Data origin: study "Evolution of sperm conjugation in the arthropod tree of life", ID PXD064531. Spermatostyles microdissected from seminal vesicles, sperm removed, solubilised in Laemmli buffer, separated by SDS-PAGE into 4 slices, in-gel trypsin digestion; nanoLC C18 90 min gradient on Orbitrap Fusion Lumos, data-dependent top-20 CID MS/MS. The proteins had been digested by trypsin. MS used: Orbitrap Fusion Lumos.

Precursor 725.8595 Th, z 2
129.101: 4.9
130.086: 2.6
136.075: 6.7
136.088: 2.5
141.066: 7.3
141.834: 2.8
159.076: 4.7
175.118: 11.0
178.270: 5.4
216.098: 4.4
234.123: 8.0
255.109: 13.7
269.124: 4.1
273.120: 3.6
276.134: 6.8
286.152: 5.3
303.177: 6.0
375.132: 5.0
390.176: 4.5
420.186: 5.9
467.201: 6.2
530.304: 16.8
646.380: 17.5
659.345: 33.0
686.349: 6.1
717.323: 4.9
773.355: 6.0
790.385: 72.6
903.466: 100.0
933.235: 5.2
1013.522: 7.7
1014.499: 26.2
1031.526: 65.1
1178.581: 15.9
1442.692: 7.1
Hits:
* GTNFQLMENIQR (prob. 99%)
Calculated monoisotopic mass: 1449.7034 Da
Mass error: +0.7 ppm
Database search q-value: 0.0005
Residues the ladder does not order: G1-T2, N9-I10
What each peak is:
903.47 → y(7)
790.39 → y(6)
1031.53 → y(8)
659.35 → y(5)
1014.50 → y(8)-NH3
530.30 → y(4)
255.11 → b(3)-H2O
175.12 → y(1)
1013.52 → y(8)-H2O
141.07 → b(2)-H2O
276.13 → int(FQ)
303.18 → y(2)
773.36 → y(6)-NH3
420.19 → b(4)
286.15 → y(2)-NH3
375.13 → int(MEN)
159.08 → b(2)
390.18 → int(NFQ)
216.10 → int(TN)
273.12 → b(3)